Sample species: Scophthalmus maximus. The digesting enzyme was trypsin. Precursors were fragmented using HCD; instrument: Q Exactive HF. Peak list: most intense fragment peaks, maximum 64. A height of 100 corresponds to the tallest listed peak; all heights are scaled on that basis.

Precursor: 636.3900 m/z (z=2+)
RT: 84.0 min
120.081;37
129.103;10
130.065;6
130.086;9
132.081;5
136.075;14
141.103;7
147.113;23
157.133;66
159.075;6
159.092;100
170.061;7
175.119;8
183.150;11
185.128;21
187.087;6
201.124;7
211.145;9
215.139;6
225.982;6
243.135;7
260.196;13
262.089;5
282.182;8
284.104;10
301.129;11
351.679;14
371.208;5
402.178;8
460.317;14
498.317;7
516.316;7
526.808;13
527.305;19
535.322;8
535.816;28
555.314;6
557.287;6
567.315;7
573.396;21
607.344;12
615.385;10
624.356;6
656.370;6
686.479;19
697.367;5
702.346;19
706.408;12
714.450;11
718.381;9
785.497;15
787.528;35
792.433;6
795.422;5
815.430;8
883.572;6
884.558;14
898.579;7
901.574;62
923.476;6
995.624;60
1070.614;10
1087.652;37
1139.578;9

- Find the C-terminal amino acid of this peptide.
  Lysine (K)

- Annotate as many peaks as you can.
  147.113 is y1 | 260.196 is y2 | 460.317 is y4 | 573.396 is y5 | 686.479 is y6 | 787.528 is y7 | 901.574 is y8 | 1087.652 is y9 | 185.128 is b2 | 371.208 is b3 | 129.103 is y1-H2O | 130.086 is y1-NH3 | 1070.614 is y9-NH3 | 535.322 is y9-H2O++ | 535.816 is y9-NH3++ | 157.133 is a2 | 201.124 is internal-LS | 215.139 is internal-TI | 301.129 is internal-WN | 402.178 is internal-WNT | 159.092 is Imm-W

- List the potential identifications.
  1) ALWNTILSIIK (confident)
Likely also present: IEVVNM(ox)LVPLAVVEIVR/3 at m/z 637.04, with 175.119 is y1 | 243.135 is b2 | 516.316 is y4 | 555.314 is b5 | 615.385 is y5 | 702.346 is b6 | 714.450 is y6 | 815.430 is b7 | 995.624 is y9